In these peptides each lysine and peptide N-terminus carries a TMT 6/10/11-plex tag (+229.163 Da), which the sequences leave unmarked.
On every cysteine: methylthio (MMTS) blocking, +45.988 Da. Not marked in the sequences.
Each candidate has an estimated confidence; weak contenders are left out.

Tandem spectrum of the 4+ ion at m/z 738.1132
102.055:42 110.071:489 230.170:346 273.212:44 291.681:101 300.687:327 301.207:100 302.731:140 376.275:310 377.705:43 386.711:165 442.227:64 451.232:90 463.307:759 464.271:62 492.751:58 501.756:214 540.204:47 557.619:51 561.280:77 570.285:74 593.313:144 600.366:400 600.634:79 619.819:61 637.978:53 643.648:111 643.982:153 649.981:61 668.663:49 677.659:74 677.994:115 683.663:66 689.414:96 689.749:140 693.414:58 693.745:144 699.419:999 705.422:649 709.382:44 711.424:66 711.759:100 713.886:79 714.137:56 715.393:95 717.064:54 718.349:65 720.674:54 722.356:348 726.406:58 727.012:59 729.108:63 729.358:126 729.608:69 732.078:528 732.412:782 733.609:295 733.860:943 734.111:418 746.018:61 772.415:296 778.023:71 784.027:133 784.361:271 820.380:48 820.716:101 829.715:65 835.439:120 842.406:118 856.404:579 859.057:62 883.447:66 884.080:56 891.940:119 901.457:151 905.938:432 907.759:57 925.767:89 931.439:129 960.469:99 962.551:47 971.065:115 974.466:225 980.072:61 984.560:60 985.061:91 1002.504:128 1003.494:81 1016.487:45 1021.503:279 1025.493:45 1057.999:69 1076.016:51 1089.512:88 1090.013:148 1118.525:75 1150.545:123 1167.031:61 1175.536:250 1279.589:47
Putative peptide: AYEEIADEERFEVHTEGDHSK - 99%
Mods: only the fixed ones
Formula: C122[13C]8H195N31[15N]2O45
Mass error: +1.5 ppm
Backbone bonds with an ion: 18 of 20
From protein: Myomesin 2 (Myom2, Q14BI5)
Order not fixed by the main ion series: A6-D7, F11-E12
What each peak is: 102.055: immonium E, 110.071: immonium H, 230.170: tag ion, 273.212: a1, 291.681: y3-H2O 2+, 300.687: y3 2+, 301.207: b1, 376.275: y1, 377.705: y5-H2O 2+, 386.711: y5 2+, 442.227: y6-H2O 2+, 451.232: y6 2+, 463.307: y2, 464.271: b2, 492.751: y7-H2O 2+, 501.756: y7 2+, 557.619: y12 3+, 561.280: y8-H2O 2+, 570.285: y8 2+, 593.313: b3, 600.366: y3, 600.634: y13 3+, 619.819: y9 2+, 643.648: y14 3+, 643.982: y14 3+ isotope, 649.981: b14 3+, 683.663: b15 3+, 715.393: y4, 718.349: b10 2+, 722.356: b4, 733.609: precursor-H2O 4+, 733.860: precursor-NH3 4+, 734.111: precursor-NH3 4+ isotope, 772.415: y5, 784.027: b18 3+, 784.361: b18 3+ isotope, 829.715: b19 3+, 835.439: b5, 856.404: b12 2+, 883.447: y6-H2O, 891.940: y13-NH3 2+, 901.457: y6, 905.938: b13 2+, 974.466: b14 2+, 1002.504: y7, 1003.494: b7-H2O, 1016.487: b15-NH3 2+, 1021.503: b7, 1057.999: y16 2+, 1089.512: b16 2+, 1090.013: b16 2+ isotope, 1150.545: b8, 1167.031: b18-NH3 2+, 1175.536: b18 2+, 1279.589: b9

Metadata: The biological source of the sample is Mus musculus. Sample conditions: strain: C57BL/6J; material: quadriceps muscle; extract: TiO2 phosphopeptide enrichment (acetyl-lysine flow-through); sex: female; mixed groups: young, aged, aged + Corylin, pooled reference. The proteins were cleaved with trypsin. Tandem mass spectra were obtained on Orbitrap Fusion Lumos.